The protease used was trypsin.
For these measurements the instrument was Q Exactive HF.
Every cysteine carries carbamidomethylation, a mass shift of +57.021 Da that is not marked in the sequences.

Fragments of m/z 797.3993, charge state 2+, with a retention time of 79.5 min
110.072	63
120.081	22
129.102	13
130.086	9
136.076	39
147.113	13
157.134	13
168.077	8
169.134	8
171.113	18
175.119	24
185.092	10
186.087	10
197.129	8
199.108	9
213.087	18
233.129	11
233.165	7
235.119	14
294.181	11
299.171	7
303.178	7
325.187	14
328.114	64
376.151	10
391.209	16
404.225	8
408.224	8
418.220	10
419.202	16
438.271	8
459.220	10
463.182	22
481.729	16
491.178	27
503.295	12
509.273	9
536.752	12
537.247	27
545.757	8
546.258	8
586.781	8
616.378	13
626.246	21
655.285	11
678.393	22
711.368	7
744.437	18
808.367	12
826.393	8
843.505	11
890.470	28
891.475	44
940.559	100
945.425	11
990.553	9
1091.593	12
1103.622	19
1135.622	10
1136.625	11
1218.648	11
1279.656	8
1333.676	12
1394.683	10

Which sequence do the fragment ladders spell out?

The precursor m/z of 797.3993 at charge 2+ translates to a neutral mass of 1592.784 Da.

y-ion ladder, read starting at the C-terminus, from H2O plus a proton (19.018):
y1 175.119: +156.101 = R
y 303.178: +128.059 = a gap (could be Q, or A + G, in either order)
y 404.225: +101.047 = T
y 503.295: +99.070 = V
y 616.378: +113.083 = L/I
y 744.437: +128.059 = Q
y 843.505: +99.068 = V
y 940.559: +97.054 = P
y 1103.622: +163.063 = Y
y 1218.648: +115.026 = D
y 1333.676: +115.028 = D
Gap between the last y ion and the whole peptide (MH+): 260.12 = a gap (could be L/I + M(+15.99), or P + Y, in either order)

b series, read from the N-terminus, starting from a proton (1.007):
b 376.151: +375.144 = a gap of unknown composition
b 491.178: +115.027 = D

Result: <260.12>DDYPVQLVT<128.059>R, incomplete where a mass is shown. Mass does not tell L from I, so L stands for either.

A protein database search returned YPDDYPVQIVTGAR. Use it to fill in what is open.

The gap of 260.12 is YP, calculated 260.116.
The gap of 128.059 is GA, calculated 128.059.
Total: 1592.783 Da calculated, 1592.784 Da from the precursor.

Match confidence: 99%
Interpreted peaks:
Imm-Y 136.076
y1 175.119
a2 233.129
y3 303.178
int. PVQ 325.187
int. PDD 328.114
b3 376.151
y4 404.225
int. PVQI 438.271
a4 463.182
b4 491.178
y5 503.295
y6 616.378
y7 744.437
y8 843.505
y9 940.559
y10 1103.622
y11 1218.648
y12 1333.676
Apparently also in the isolation window: QGIHPEYHQVIFLDTTTNFK/3 at m/z 796.74, with y1 147.113, b2 186.087, y2 294.181, b3 299.171, y3 408.224, y4 509.273, y6 711.368, y7 826.393